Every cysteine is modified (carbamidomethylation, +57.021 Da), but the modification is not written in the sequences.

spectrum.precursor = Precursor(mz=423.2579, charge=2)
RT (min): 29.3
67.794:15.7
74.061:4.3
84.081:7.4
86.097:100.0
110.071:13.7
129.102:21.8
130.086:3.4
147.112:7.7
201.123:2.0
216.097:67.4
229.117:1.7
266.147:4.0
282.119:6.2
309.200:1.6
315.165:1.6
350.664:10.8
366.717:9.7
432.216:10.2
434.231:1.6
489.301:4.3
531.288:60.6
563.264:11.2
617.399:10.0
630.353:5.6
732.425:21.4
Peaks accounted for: Imm-T at 74.061, Imm-K-NH3 at 84.081, Imm-L/I at 86.097, y1-H2O at 129.102, y1-NH3 at 130.086, y1 at 147.112, a2 at 201.123, b2 at 229.117, y5(2+) at 309.200, y6(2+) at 366.717, y4 at 489.301, y5 at 617.399, y6 at 732.425
Match: IDKTLQK
Confidence in the match: very likely, 95%
Other possibilities: none close
PTMs: none; Error: -0.7 ppm; Measured neutral mass: 844.501 Da

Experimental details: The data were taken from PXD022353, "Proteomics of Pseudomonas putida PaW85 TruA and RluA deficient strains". This one is from Pseudomonas putida KT2440. Conditions of this sample: strain: PaW85 (KT2440 isogenic); material: whole cells; genotype: wild type; medium: M9 glucose + casamino acids; time: mid-log phase. Proteolytic enzyme: trypsin. The measurements were made on LTQ Orbitrap XL.